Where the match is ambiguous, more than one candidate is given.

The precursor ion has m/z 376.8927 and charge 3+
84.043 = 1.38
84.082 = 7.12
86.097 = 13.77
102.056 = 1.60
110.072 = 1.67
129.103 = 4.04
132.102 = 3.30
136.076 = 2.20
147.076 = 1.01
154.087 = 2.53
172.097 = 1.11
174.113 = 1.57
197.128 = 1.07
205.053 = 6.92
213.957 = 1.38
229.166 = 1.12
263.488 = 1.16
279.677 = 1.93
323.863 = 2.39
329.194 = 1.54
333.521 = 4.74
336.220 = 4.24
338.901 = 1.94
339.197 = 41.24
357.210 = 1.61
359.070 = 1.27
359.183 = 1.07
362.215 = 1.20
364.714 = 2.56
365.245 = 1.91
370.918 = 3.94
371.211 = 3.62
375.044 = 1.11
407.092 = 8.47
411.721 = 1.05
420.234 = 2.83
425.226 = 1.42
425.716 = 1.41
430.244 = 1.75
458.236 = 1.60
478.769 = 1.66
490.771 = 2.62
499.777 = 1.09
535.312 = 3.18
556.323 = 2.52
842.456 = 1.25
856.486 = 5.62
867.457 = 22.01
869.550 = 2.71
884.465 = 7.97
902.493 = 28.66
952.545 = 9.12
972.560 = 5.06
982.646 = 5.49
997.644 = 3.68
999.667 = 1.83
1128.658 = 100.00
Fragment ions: 1128.658 -> precursor; 867.457 -> b7-NH3; 86.097 -> imm. L/I; 972.560 -> y8; 336.220 -> y5++; 132.102 -> y1; 490.771 -> b8-NH3++; 430.244 -> a4; 458.236 -> b4; 102.056 -> imm. E; 329.194 -> b3; 84.043 -> imm. E-H2O
Suggested sequence: RTAERRNLL
Est. probability: 99%
Theoretical neutral mass: 1127.6523 Da
Mass error: +3.5 ppm
Matched intensity: 45%
Bonds covered: 4 of 8
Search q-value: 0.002
Protein: Cleavage stimulation factor subunit 1 (CSTF1, Q05048)
Residues: 384-392
Order not shown by the fragments: T2-A3, R5-L8

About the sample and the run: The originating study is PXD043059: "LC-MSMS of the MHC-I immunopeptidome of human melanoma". The biological material was derived from Homo sapiens. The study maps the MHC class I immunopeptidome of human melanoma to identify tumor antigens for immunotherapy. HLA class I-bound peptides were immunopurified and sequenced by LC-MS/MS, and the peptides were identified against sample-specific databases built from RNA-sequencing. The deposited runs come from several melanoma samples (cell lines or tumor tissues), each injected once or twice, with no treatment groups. Sample conditions: extract: MHC class I immunoprecipitated peptides. Sample preparation did not include digestion with a protease. Acquired on orbitrap.